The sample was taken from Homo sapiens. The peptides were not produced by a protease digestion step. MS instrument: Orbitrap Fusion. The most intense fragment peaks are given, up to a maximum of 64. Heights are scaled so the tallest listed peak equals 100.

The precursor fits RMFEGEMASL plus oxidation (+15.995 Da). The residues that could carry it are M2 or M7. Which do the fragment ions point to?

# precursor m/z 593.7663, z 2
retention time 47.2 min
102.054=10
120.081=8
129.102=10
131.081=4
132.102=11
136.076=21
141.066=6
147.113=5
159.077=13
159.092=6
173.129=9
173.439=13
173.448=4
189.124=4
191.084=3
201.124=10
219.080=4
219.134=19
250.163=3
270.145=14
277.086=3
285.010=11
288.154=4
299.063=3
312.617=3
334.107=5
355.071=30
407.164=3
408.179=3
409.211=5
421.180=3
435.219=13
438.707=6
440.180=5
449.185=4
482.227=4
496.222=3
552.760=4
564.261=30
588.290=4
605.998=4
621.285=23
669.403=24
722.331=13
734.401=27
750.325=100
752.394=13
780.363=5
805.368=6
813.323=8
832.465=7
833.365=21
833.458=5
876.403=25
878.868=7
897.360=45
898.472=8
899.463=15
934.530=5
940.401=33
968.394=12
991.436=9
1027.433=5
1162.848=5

Checked against b4 at 564.261, b5 at 621.285 and b6 at 750.325: M7 fits, no fit for M2. Assigned site M7: RMFEGEM[Oxidation]ASL.

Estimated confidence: very strong, 99%
Fragment annotation: 132.102 [y1]; 219.134 [y2]; 435.219 [b3]; 564.261 [b4]; 621.285 [b5]; 750.325 [b6]; 897.360 [b7]; 449.185 [b7++]; 968.394 [b8]; 201.124 [y2-H2O]; 833.365 [b7-CH4SO]; 440.180 [b7-H2O++]; 991.436 [b9-CH4SO]; 722.331 [a6]; 940.401 [a8]; 334.107 [int. GEM[Oxidation]]; 102.054 [E immonium]; 120.081 [F immonium]